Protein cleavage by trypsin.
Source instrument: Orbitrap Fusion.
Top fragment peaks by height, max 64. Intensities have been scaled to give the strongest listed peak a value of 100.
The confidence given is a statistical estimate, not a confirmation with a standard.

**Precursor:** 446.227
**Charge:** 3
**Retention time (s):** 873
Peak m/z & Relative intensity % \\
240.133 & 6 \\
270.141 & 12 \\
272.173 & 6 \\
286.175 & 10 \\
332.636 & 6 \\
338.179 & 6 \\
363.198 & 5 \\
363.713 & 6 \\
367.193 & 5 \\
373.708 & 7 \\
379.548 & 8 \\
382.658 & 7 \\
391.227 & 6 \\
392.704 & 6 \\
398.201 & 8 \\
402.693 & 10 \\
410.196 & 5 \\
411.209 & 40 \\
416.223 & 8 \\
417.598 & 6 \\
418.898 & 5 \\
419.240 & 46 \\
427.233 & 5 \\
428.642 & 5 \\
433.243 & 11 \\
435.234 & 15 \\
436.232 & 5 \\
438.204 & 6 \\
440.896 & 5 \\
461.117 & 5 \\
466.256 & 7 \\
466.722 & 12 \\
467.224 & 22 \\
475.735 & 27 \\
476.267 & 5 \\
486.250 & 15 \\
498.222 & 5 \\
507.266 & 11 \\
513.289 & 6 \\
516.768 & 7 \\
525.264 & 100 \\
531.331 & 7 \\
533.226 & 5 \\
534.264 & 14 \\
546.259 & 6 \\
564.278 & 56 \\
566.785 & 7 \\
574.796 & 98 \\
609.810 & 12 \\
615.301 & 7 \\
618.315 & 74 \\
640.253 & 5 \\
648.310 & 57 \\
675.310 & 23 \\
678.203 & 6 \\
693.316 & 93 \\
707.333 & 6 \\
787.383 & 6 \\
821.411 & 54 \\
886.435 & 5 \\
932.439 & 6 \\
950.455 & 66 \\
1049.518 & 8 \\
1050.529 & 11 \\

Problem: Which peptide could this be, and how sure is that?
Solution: TSVVEKEEYPR
Est. probability: 99%

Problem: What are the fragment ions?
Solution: 272.173 -> y2, 435.234 -> y3, 564.278 -> y4, 693.316 -> y5, 821.411 -> y6, 411.209 -> y6^2, 950.455 -> y7, 475.735 -> y7^2, 1049.518 -> y8, 525.264 -> y8^2, 574.796 -> y9^2, 618.315 -> y10^2, 546.259 -> y4-H2O, 675.310 -> y5-H2O, 402.693 -> y6-NH3^2, 932.439 -> y7-H2O, 466.722 -> y7-H2O^2, 467.224 -> y7-NH3^2, 609.810 -> y10-NH3^2, 270.141 -> b3-H2O, 286.175 -> int SVV, 486.250 -> int VEKE

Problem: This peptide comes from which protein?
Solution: Phosphoserine phosphatase (NU08_4064, A0A444VTL3, Flavobacterium anhuiense), residues 167 to 177 (other genes whose proteins hold it: 1).

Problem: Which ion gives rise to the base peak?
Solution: Assignment for m/z 525.264: y8^2, i.e. the last 8 residues (VEKEEYPR), charge 2+.

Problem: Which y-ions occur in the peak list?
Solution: y2, y3, y4, y5, y6, y7, y8, y9 and y10.